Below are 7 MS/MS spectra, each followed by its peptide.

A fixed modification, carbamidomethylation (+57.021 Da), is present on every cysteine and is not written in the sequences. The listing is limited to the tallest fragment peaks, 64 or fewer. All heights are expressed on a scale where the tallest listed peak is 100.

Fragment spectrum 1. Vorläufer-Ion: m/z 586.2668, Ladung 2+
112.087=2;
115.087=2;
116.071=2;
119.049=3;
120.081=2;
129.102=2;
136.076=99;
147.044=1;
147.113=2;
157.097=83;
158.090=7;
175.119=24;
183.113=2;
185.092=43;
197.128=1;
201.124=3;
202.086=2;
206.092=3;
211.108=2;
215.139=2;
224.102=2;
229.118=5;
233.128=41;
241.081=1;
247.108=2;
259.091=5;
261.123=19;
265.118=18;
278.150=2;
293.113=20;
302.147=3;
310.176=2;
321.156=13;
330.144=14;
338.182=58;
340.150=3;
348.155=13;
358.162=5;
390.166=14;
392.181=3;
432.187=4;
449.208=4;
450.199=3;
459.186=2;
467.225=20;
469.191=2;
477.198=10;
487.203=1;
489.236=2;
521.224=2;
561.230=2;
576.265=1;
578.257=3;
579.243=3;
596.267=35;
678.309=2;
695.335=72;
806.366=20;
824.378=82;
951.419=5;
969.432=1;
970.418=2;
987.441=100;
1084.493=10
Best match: SPYEVEEYR, confident
Elemental formula: C52H74N12O19; Calculated monoisotopic mass: 1170.5193 Da; Precursor mass error: -0.2 ppm; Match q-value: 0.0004
Interpreted peaks: [(987.441, "y7"), (136.076, "immonium Y"), (157.097, "a2"), (824.378, "y6"), (695.335, "y5"), (338.182, "y2"), (185.092, "b2"), (233.128, "int(PY-CO)"), (596.267, "y4"), (175.119, "y1"), (806.366, "y6-H2O"), (467.225, "y3"), (293.113, "int(YE)"), (261.123, "int(PY)"), (265.118, "int(YE-CO)"), (390.166, "int(PYE)"), (330.144, "b3-H2O"), (348.155, "b3"), (321.156, "y2-NH3"), (1084.493, "y8"), (477.198, "b4"), (158.090, "y1-NH3"), (229.118, "int(EV)"), (358.162, "int(EVE)"), (259.091, "int(EE)"), (578.257, "y4-H2O"), (201.124, "int(EV-CO)"), (392.181, "int(YEV)"), (579.243, "y4-NH3"), (450.199, "y3-NH3"), (340.150, "int(EVE-H2O)"), (678.309, "y5-NH3"), (970.418, "y7-NH3"), (521.224, "int(YEVE)"), (489.236, "int(PYEV)"), (211.108, "int(EV-H2O)"), (459.186, "b4-H2O"), (112.087, "immonium R-NH3"), (487.203, "int(EVEE)"), (576.265, "b5"), (241.081, "int(EE-H2O)"), (969.432, "y7-H2O")]

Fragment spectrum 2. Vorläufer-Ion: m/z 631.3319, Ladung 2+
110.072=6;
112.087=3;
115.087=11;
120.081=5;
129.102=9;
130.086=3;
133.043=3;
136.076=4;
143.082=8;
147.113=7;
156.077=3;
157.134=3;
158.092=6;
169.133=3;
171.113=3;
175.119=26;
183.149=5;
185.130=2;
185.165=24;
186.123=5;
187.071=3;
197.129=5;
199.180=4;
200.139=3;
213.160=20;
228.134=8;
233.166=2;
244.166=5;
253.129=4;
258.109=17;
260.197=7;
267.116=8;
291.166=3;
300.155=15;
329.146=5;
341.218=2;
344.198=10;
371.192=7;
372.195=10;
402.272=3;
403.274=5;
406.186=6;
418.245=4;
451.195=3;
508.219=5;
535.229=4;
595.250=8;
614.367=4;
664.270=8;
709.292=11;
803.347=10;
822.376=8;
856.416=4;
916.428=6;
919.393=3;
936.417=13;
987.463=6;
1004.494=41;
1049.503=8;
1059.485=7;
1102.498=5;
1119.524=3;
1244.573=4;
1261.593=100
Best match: VLINLNSGCGSK, confident
Elemental formula: C52H92N16O18S; Calculated monoisotopic mass: 1260.6496 Da; Precursor mass error: -0.3 ppm; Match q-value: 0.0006
Interpreted peaks: [(185.165, "a2"), (213.160, "b2"), (936.417, "y9"), (709.292, "y7"), (129.102, "y1-H2O"), (595.250, "y6"), (1049.503, "y10"), (822.376, "y8"), (147.113, "y1"), (508.219, "y5"), (919.393, "y9-NH3"), (130.086, "y1-NH3"), (451.195, "y4"), (133.043, "immonium C(cam)"), (291.166, "y3"), (341.218, "int(LIN)")]

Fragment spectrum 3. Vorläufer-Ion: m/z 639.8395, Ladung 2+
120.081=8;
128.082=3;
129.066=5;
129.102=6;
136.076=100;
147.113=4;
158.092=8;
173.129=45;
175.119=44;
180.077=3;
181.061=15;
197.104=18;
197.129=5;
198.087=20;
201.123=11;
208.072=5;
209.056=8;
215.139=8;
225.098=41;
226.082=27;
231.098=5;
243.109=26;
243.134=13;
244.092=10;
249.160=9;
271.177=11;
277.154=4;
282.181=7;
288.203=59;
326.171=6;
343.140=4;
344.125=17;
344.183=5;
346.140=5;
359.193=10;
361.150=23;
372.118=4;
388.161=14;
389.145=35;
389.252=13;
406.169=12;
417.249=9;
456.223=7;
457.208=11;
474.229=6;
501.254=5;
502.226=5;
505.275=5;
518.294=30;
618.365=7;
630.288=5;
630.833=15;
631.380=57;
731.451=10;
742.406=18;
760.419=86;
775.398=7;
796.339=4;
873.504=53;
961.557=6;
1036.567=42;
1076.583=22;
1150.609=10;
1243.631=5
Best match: QNYLELTELR, confident
Elemental formula: C56H91N15O19; Calculated monoisotopic mass: 1277.6616 Da; Precursor mass error: +2.3 ppm; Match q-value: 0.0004
Interpreted peaks: [(136.076, "immonium Y"), (760.419, "y6"), (288.203, "y2"), (631.380, "y5"), (873.504, "y7"), (175.119, "y1"), (1036.567, "y8"), (225.098, "b2-H2O"), (389.145, "b3-NH3"), (518.294, "y4"), (226.082, "b2-NH3"), (243.109, "b2"), (742.406, "y6-H2O"), (630.833, "parent-H2O^2"), (388.161, "b3-H2O"), (243.134, "int(LE)"), (406.169, "b3"), (271.177, "y2-NH3"), (1150.609, "y9"), (417.249, "y3"), (249.160, "int(YL-CO)"), (158.092, "y1-NH3"), (215.139, "int(LT)"), (326.171, "int(ELT-H2O)"), (197.129, "int(LT-H2O)"), (502.226, "b4-NH3"), (344.183, "int(ELT)"), (231.098, "int(TE)"), (630.288, "b5-H2O"), (277.154, "int(YL)")]

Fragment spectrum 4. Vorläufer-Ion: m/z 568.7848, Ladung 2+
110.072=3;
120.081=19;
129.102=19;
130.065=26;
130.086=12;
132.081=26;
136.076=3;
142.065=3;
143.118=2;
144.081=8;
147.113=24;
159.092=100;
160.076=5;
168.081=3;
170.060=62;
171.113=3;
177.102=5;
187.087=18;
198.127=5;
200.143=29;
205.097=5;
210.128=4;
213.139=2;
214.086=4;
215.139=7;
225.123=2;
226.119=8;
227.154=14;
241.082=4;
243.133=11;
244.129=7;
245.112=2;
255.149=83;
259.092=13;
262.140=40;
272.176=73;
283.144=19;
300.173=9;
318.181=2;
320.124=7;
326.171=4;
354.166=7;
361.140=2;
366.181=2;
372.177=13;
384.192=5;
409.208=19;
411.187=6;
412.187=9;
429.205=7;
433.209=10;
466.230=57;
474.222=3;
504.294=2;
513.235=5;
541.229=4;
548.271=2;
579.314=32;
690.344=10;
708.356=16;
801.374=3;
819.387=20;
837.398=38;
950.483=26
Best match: WLEEIGFDK, confident
Elemental formula: C54H77N11O16; Calculated monoisotopic mass: 1135.5550 Da; Precursor mass error: +0.1 ppm; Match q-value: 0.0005
Interpreted peaks: [(159.092, "immonium W"), (272.176, "a2"), (466.230, "y4"), (262.140, "y2"), (837.398, "y7"), (579.314, "y5"), (950.483, "y8"), (147.113, "y1"), (819.387, "y7-H2O"), (129.102, "y1-H2O"), (120.081, "immonium F"), (409.208, "y3"), (708.356, "y6"), (259.092, "int(EE)"), (372.177, "int(LEE)"), (130.086, "y1-NH3"), (243.133, "int(LE)"), (433.209, "int(IGFD)"), (690.344, "y6-H2O"), (300.173, "b2"), (320.124, "int(GFD)"), (244.129, "y2-H2O"), (354.166, "int(LEE-H2O)"), (215.139, "int(LE-CO)"), (177.102, "int(GF-CO)"), (205.097, "int(GF)"), (241.082, "int(EE-H2O)"), (171.113, "int(IG)"), (143.118, "int(IG-CO)"), (245.112, "y2-NH3"), (318.181, "int(IGF)"), (225.123, "int(LE-H2O)")]

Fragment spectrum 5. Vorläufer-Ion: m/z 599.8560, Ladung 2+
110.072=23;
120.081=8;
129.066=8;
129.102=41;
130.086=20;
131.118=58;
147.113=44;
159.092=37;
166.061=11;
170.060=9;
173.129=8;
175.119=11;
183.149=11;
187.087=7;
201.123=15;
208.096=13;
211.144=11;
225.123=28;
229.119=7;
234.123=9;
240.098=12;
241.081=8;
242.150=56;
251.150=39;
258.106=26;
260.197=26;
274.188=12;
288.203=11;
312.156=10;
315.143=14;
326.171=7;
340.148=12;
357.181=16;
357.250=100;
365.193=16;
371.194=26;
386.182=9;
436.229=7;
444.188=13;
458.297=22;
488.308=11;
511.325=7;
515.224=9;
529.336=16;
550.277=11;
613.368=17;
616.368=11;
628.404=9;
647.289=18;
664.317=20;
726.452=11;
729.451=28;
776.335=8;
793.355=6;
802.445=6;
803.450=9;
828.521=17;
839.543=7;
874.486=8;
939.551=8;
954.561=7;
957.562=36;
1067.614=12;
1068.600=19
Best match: LQEVTVATPLK, confident
Elemental formula: C54H95N13O17; Calculated monoisotopic mass: 1197.6969 Da; Precursor mass error: +0.5 ppm; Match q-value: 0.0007
Interpreted peaks: [(357.250, "y3"), (242.150, "b2"), (147.113, "y1"), (129.102, "y1-H2O"), (957.562, "y9"), (225.123, "b2-NH3"), (729.451, "y7"), (260.197, "y2"), (371.194, "b3"), (258.106, "int(QE)"), (458.297, "y4"), (130.086, "y1-NH3"), (1068.600, "y10-NH3"), (828.521, "y8"), (529.336, "y5"), (201.123, "int(VT)"), (240.098, "int(QE-H2O)"), (1067.614, "y10-H2O"), (183.149, "int(PL-CO)"), (211.144, "int(PL)"), (628.404, "y6"), (939.551, "y9-H2O"), (173.129, "int(VT-CO)"), (511.325, "y5-H2O"), (229.119, "int(EV)")]

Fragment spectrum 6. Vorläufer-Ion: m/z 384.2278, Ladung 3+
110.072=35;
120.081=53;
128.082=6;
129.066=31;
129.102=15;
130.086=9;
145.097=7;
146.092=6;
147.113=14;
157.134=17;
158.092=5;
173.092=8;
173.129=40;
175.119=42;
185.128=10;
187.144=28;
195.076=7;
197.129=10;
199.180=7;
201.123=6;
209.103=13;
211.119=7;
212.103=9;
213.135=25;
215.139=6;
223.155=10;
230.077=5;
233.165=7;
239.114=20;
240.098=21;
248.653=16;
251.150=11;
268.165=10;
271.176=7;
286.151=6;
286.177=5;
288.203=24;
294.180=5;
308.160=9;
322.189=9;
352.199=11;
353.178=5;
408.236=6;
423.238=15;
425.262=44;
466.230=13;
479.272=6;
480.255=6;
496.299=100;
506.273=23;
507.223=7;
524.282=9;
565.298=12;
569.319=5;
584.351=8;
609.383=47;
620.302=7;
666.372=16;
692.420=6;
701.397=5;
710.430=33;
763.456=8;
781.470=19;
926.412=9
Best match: QQLATIAHLR, confident
Elemental formula: C50H87N17O14; Calculated monoisotopic mass: 1149.6618 Da; Precursor mass error: -0.2 ppm; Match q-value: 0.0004
Interpreted peaks: [(496.299, "y4"), (609.383, "y5"), (425.262, "y3"), (175.119, "y1"), (110.072, "immonium H"), (710.430, "y6"), (187.144, "int(TI-CO)"), (213.135, "y3^2"), (288.203, "y2"), (240.098, "b2-NH3"), (239.114, "b2-H2O"), (781.470, "y7"), (157.134, "int(LA-CO)"), (248.653, "y4^2"), (423.238, "b4-H2O"), (209.103, "int(AH)"), (352.199, "b3-H2O"), (251.150, "int(HL)"), (268.165, "int(LAT-H2O)"), (185.128, "int(LA)"), (223.155, "int(HL-CO)"), (197.129, "int(TI-H2O)"), (524.282, "b5-H2O"), (322.189, "int(IAH)"), (173.092, "int(AT)"), (763.456, "y7-H2O"), (145.097, "int(AT-CO)"), (271.176, "y2-NH3"), (215.139, "int(TI)"), (408.236, "y3-NH3"), (479.272, "y4-NH3"), (692.420, "y6-H2O"), (158.092, "y1-NH3"), (353.178, "b3-NH3"), (286.177, "int(LAT)")]

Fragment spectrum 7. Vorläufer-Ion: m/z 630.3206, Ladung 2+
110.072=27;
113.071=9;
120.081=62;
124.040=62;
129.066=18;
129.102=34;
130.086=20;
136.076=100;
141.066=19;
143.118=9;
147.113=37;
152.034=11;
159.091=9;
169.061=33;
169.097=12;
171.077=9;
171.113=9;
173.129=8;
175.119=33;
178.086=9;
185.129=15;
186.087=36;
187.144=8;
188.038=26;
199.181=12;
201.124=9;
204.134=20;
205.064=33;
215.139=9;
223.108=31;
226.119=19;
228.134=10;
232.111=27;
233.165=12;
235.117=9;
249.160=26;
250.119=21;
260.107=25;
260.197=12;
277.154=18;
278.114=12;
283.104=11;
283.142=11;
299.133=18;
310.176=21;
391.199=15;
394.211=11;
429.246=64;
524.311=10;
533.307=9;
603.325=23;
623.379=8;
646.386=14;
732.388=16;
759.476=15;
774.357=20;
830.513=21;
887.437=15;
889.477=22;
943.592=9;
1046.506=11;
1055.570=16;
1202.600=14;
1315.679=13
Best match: GM[Oxidation]FDGIVTIYK, confident
Elemental formula: C58H90N12O17S; Calculated monoisotopic mass: 1258.6268 Da; Precursor mass error: -0.1 ppm; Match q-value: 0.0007
Interpreted peaks: [(136.076, "immonium Y"), (120.081, "immonium F"), (147.113, "y1"), (129.102, "y1-H2O"), (205.064, "b2"), (310.176, "y2"), (130.086, "y1-NH3"), (141.066, "b2-CH4SO"), (1055.570, "y9"), (1202.600, "y10"), (524.311, "y4"), (623.379, "y5")]

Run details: Species listed for the study: Spodoptera frugiperda and Trichoplusia ni. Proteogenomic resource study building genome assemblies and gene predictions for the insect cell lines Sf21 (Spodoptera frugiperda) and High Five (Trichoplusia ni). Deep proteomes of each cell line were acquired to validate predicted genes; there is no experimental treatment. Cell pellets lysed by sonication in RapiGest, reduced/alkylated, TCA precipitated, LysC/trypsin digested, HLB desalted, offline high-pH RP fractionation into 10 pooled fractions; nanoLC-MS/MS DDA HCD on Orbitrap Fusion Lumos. Cleavage enzyme: trypsin. Fragment peaks have been charge-reduced to 1+ wherever their charge could be determined.